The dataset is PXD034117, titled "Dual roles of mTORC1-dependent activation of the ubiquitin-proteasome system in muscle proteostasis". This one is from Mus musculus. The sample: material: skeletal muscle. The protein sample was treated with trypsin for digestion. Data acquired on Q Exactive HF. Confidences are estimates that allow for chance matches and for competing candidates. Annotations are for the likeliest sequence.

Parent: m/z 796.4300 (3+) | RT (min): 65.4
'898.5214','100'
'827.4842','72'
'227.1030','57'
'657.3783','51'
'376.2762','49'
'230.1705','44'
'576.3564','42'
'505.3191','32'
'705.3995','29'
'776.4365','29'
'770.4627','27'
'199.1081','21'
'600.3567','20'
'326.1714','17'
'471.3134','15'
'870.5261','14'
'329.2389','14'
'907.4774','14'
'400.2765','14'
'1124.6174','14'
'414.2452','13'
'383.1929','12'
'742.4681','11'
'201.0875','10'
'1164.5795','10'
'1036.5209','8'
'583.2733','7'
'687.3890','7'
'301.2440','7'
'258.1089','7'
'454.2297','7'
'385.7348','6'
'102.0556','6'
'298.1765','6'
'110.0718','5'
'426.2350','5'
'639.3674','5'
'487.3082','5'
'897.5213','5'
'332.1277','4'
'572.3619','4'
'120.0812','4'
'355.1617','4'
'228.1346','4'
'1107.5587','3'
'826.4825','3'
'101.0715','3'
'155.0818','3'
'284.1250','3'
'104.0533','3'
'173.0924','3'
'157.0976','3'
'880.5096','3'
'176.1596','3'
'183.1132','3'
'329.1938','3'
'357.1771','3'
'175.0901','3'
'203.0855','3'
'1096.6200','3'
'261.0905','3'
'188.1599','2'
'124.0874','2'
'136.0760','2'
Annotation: 376.28 y1, 505.32 y2, 576.36 y3, 705.40 y4, 776.44 y5, 907.48 y6, 1036.52 y7, 1107.56 y8, 1164.58 y9, 329.24 b1, 400.28 b2, 471.31 b3, 600.36 b4, 657.38 b5, 770.46 b6, 827.48 b7, 898.52 b8, 1124.62 b10, 487.31 y2-18, 687.39 y4-18, 639.37 b5-18, 880.51 b8-18, 301.24 a1, 572.36 a4, 742.47 a6, 870.53 a8, 1096.62 a10, 157.10 internal VG, 173.09 internal AE-28, 175.09 internal MA-28, 199.11 internal PE-28, 201.09 internal AE, 203.09 internal MA, 227.10 internal PE, 228.13 internal GLG, 258.11 internal AEG, 261.09 internal EM, 326.17 internal PEV, 332.13 internal AEM, 355.16 internal GAPE, 357.18 internal EGLG, 383.19 internal PEVG, 454.23 internal PEVGA, 583.27 internal PEVGAE, 102.06 immonium E, 104.05 immonium M, 230.17 intact tag
Likeliest peptide: (tmt)-VAAEGLGAPEVGAEMAEAEK(tmt)
Estimated confidence: 0.90
Runners-up: none close
Formula: C97[13C]8H173N23[15N]2O35S; Theoretical neutral mass: 2386.2456 Da; Precursor mass error: +9.5 ppm; Share of listed intensity explained: 92%; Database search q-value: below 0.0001; Precursor neutral mass: 2386.268 Da